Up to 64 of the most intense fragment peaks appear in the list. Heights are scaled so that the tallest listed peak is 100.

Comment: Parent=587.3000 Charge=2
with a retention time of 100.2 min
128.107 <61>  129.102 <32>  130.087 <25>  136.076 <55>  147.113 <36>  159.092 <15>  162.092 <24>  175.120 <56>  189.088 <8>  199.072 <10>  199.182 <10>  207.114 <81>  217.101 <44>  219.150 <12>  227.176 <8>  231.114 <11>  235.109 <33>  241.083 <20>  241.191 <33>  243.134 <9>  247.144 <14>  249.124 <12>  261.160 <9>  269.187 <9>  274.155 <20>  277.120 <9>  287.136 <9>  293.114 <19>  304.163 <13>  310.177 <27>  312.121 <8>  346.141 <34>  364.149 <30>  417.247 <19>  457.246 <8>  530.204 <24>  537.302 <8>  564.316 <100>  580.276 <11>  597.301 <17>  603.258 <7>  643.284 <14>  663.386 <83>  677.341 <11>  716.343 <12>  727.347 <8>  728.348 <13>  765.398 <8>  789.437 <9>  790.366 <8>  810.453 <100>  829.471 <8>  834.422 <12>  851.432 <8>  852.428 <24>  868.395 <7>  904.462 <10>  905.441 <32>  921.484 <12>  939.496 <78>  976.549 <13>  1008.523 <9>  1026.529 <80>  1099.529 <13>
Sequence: FSEFVFLER - 0.99
Formula: C57H80N12O15; Mass error: -1.0 ppm; Bond coverage: 8 of 8; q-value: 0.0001; From protein: Phospholipid/glycerol acyltransferase domain-containing protein (A0A8R1WKN9); Location: 140-148; Protein's organism: Bombyx mori
Peak annotations: {"y1": 175.120, "a2": 207.114, "b2-H2O": 217.101, "int FV-CO": 219.150, "b2": 235.109, "int LE": 243.134, "int FV": 247.144, "int EF-CO": 249.124, "int FL": 261.160, "int EF": 277.120, "y2-NH3": 287.136, "y2": 304.163, "b3-H2O": 346.141, "b3": 364.149, "y3": 417.247, "y4": 564.316, "y5": 663.386, "y6": 810.453, "b7-H2O": 852.428, "y7-H2O": 921.484, "y7": 939.496, "y8-H2O": 1008.523, "y8": 1026.529}

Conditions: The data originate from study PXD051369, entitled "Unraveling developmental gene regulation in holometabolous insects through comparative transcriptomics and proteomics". Origin (species): Bombyx mori. Conditions of this sample: material: whole animal; time: pupa, day 3 post-pupation; stage: pupa. The proteins underwent trypsin digestion. Fragmentation was carried out by HCD, with Orbitrap Exploris 480 as the instrument.